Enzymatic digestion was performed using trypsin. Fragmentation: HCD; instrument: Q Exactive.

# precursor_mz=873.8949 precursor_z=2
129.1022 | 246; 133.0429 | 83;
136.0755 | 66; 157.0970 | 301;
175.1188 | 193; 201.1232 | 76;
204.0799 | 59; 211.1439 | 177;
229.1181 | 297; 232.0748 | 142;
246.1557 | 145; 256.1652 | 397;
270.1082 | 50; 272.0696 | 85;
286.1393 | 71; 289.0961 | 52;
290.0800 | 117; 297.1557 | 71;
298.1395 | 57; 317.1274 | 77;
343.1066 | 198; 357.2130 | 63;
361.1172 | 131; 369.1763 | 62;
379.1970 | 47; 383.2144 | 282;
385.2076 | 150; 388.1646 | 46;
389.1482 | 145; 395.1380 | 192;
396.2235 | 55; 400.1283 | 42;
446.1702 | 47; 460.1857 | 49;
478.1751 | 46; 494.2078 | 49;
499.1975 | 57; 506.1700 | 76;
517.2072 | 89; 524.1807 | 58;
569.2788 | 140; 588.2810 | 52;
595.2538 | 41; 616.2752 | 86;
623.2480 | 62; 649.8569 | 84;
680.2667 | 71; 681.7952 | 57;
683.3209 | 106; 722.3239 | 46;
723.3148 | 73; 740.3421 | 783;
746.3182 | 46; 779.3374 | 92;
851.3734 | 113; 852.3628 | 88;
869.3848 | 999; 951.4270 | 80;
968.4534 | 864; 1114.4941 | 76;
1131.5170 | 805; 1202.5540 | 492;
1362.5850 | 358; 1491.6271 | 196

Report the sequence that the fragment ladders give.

The neutral mass calculated from the precursor m/z 873.8949 and charge 2+ is 1745.775 Da.

y series, C-terminal end first, starting from the mass of water plus a proton (19.018):
y1 175.1188: +156.1010 = R
y2 246.1557: +71.0369 = A
y3 383.2144: +137.0587 = H
y 569.2788: +186.0644 = tentatively W, or A + D, or E + G, order unknown
y 683.3209: +114.0421 = N
y 740.3421: +57.0212 = G
y 869.3848: +129.0427 = E
y 968.4534: +99.0686 = V
y 1131.5170: +163.0636 = Y
y 1202.5540: +71.0370 = A
y 1362.5850: +160.0310 = C(+57.02)
y 1491.6271: +129.0421 = E
Remaining mass between the last y ion and MH+: 255.16 = tentatively R + V, order unknown

b series read N-terminus first; origin at a proton (1.007):
b 157.0970: +156.0897 = tentatively R, or G + V, order unknown
b 256.1652: +99.0682 = V
b 385.2076: +129.0424 = E
b 616.2752: +231.0676 = tentatively A + C(+57.02), order unknown
b 779.3374: +163.0622 = Y

These singly charged ions give only part of the sequence: (156.0897 Da)VEC[Carbamidomethyl]AYVEGN(186.0644 Da)HAR.

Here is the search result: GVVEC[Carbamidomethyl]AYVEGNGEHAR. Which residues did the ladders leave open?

The gap of 156.0897 is GV, calculated 156.090.
The gap of 186.0644 is GE, calculated 186.064.
Calculated mass 1745.779 Da; observed 1745.775 Da.

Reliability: 99%
Ions assigned:
y8+	869.3848
y9+	968.4534
y10+	1131.5170
y7+	740.3421
y11+	1202.5540
b3+	256.1652
y12+	1362.5850
b2+	157.0970
internal-VE	229.1181
y3+	383.2144
a2+	129.1022
internal-EC[Carbamidomethyl]A-H2O	343.1066
y13+	1491.6271
y1+	175.1188
internal-C[Carbamidomethyl]AY	395.1380
b4+	385.2076
internal-VEC[Carbamidomethyl]	389.1482
y2+	246.1557
internal-C[Carbamidomethyl]A	232.0748
y5+	569.2788
internal-EC[Carbamidomethyl]A	361.1172
internal-EC[Carbamidomethyl]	290.0800
y8-H2O+	851.3734
y6+	683.3209
b7+	779.3374
y8-NH3+	852.3628
b6+	616.2752
internal-EC[Carbamidomethyl]-H2O	272.0696
C(cam) immonium	133.0429
y9-NH3+	951.4270
internal-VE-CO	201.1232
y10-NH3+	1114.4941
y7-NH3+	723.3148
internal-VEG	286.1393
Y immonium	136.0755
a4+	357.2130
internal-C[Carbamidomethyl]A-CO	204.0799
internal-EC[Carbamidomethyl]AY	524.1807
y12++	681.7952
a6+	588.2810
internal-C[Carbamidomethyl]AYV	494.2078
internal-VEC[Carbamidomethyl]A	460.1857
y13++	746.3182